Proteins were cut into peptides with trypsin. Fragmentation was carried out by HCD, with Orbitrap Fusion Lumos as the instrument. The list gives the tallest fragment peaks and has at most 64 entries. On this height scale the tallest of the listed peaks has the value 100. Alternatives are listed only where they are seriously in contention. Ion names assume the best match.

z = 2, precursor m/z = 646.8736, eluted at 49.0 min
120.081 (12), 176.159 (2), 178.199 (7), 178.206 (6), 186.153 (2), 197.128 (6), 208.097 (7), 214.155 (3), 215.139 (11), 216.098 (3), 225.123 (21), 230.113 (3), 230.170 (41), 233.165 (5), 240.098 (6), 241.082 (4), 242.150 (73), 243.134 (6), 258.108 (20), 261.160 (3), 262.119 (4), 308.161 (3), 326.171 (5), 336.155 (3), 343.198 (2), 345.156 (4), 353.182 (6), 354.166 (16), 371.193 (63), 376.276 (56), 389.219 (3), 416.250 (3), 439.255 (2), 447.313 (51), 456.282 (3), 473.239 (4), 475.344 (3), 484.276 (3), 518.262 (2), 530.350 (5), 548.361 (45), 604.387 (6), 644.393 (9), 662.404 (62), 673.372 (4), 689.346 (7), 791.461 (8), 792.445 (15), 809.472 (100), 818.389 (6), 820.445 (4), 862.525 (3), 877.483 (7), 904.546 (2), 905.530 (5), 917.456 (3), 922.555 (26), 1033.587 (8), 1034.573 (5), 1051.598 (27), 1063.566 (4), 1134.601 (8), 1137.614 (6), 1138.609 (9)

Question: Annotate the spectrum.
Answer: 120.081 imm. F; 214.155 a2; 215.139 internal EI-CO; 216.098 internal NT; 225.123 b2-NH3; 230.113 internal QE-CO; 230.170 cleaved tag; 233.165 internal IF-CO; 240.098 internal QE-H2O; 242.150 b2; 243.134 internal EI; 258.108 internal QE; 261.160 internal IF; 262.119 internal FN; 343.198 a3; 353.182 b3-H2O; 354.166 b3-NH3; 371.193 b3; 376.276 y1; 447.313 y2; 456.282 a4; 484.276 b4; 518.262 internal QEIF; 530.350 y3-H2O; 548.361 y3; 644.393 y4-H2O; 662.404 y4; 791.461 y5-H2O; 792.445 y5-NH3; 809.472 y5; 904.546 y6-H2O; 905.530 y6-NH3; 922.555 y6; 1033.587 y7-H2O; 1034.573 y7-NH3; 1051.598 y7

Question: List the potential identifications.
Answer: LQEIFNTAK(+229.16)
Posterior probability: 0.99
Alternatives: none in contention

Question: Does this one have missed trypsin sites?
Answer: Missed cleavages: none.